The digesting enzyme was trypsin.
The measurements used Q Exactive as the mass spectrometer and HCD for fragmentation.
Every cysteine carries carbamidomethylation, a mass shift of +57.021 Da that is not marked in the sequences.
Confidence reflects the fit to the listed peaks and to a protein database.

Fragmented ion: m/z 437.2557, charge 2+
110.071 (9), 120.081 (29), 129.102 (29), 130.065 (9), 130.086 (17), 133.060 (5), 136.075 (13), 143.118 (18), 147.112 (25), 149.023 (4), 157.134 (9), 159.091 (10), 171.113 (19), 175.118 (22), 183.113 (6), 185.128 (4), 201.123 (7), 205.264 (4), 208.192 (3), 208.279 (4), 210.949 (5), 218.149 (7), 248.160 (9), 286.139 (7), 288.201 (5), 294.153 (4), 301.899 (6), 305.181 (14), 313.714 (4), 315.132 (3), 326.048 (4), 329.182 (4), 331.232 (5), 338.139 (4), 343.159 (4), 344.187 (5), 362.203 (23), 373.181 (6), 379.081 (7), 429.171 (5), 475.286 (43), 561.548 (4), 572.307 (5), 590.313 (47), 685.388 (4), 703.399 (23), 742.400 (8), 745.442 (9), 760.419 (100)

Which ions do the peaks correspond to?
m/z 147.11: y1
m/z 248.16: y2
m/z 305.18: y3
m/z 362.20: y4
m/z 475.29: y5
m/z 590.31: y6
m/z 703.40: y7
m/z 760.42: y8
m/z 171.11: b2
m/z 129.10: y1-H2O
m/z 130.09: y1-NH3
m/z 572.31: y6-H2O
m/z 685.39: y7-H2O
m/z 143.12: a2
m/z 286.14: internal GID
m/z 329.18: internal LGGT
m/z 343.16: internal DLGG

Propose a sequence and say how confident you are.
IGIDLGGTK
Probability: 99%

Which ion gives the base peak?
The signal at m/z 760.419 is annotated y8: the last 8 residues (GIDLGGTK), charge 1+.

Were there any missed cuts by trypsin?
No.

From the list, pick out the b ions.
b2.